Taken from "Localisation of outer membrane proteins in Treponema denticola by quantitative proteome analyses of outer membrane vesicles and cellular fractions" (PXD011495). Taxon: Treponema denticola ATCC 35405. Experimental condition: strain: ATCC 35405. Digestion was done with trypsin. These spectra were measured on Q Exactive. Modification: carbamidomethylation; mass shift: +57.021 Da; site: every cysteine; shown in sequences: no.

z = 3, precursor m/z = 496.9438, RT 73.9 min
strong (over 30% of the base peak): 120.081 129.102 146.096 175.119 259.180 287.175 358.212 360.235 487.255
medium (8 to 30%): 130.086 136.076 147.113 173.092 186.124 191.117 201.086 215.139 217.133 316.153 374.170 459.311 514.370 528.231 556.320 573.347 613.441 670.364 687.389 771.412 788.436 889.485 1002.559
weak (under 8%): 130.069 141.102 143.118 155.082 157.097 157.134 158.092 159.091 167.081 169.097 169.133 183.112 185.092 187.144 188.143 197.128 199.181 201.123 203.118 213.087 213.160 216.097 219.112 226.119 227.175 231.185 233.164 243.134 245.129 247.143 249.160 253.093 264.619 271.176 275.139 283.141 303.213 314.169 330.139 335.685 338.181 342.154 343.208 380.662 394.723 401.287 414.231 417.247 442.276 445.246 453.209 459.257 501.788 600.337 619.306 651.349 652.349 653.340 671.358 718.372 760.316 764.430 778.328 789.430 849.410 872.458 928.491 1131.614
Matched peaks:
175.12	y1 +R
303.21	y2 +K
360.24	y3 +G
573.35	y5 +NV
687.39	y6 +N
788.44	y7 +T
394.72	y7++
889.49	y8 +T
445.25	y8++
1002.56	y9 +L
501.79	y9++
1131.61	y10 +E
287.18	b2 +[+26.0157]-IF
358.21	b3 +A
487.26	b4 +E
600.34	b5 +L
158.09	y1-NH3
343.21	y3-NH3
442.28	y4-NH3
556.32	y5-NH3
670.36	y6-NH3
335.69	y6-NH3++
771.41	y7-NH3
872.46	y8-NH3
259.18	a2
459.26	a4
129.10	int(VG-CO)
157.10	int(VG)
173.09	int(AE-CO)
186.12	int(GK)
187.14	int(LT-CO)
191.12	int(FA-CO)
197.13	int(LT-H2O)
201.09	int(AE)
215.14	int(LT)
216.10	int(TN)
219.11	int(FA)
243.13	int(EL)
314.17	int(AEL)
330.14	int(TNN)
120.08	F immonium
Top hit: [+26.0157]-IFAELTTNNVGKR 0.90
PTMs: an acetaldehyde adduct on the N-terminus
Share of listed intensity explained: 61%
Protein match: Protein translocase subunit SecD (secD, Q73PW4)
Protein positions: 339-351
Protein's organism: Treponema denticola
Neutral mass: 1487.810 Da
Order not shown by the fragments: I1-F2, N9-V10